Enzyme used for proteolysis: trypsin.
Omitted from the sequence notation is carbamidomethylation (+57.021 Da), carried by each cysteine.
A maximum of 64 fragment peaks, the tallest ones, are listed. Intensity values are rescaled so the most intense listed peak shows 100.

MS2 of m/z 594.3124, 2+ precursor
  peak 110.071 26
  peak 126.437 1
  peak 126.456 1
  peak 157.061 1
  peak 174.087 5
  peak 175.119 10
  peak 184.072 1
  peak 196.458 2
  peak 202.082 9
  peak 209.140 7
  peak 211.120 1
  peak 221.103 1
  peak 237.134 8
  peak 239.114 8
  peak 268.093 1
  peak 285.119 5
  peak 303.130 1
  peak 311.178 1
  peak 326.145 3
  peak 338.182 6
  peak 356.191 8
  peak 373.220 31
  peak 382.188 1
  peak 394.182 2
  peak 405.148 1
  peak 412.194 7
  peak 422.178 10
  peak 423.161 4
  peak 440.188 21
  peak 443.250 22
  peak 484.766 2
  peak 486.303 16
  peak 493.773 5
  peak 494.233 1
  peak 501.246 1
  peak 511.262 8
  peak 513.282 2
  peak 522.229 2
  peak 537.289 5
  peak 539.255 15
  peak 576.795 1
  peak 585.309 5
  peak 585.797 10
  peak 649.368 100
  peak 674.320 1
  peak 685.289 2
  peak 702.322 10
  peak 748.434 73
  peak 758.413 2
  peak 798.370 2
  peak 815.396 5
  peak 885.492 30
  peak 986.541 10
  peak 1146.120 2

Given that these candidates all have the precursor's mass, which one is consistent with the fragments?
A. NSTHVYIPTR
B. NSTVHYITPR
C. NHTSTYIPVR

Candidate A: NSTHVYIPTR. Counting the matched b and y ions gives 16 for A, 14 for B and 4 for C.

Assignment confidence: 99%
Fragment matches:
175.12 y(1) +R
373.22 y(3) +PT
486.30 y(4) +I
649.37 y(5) +Y
748.43 y(6) +V
885.49 y(7) +H
443.25 y(7)(2+)
986.54 y(8) +T
493.77 y(8)(2+)
537.29 y(9)(2+) +S
202.08 b(2) +NS
303.13 b(3) +T
440.19 b(4) +H
539.26 b(5) +V
702.32 b(6) +Y
815.40 b(7) +I
356.19 y(3)-17
484.77 y(8)-18(2+)
184.07 b(2)-18
285.12 b(3)-18
422.18 b(4)-18
423.16 b(4)-17
522.23 b(5)-17
685.29 b(6)-17
798.37 b(7)-17
174.09 a(2)
412.19 a(4)
511.26 a(5)
674.32 a(6)
585.31 precursor-18(2+)
585.80 precursor-17(2+)
209.14 HV-28 internal
211.12 TH-28 internal
221.10 TH-18 internal
237.13 HV internal
239.11 TH internal
326.15 STH internal
338.18 THV internal
501.25 THVY internal
513.28 HVYI internal
110.07 Imm-H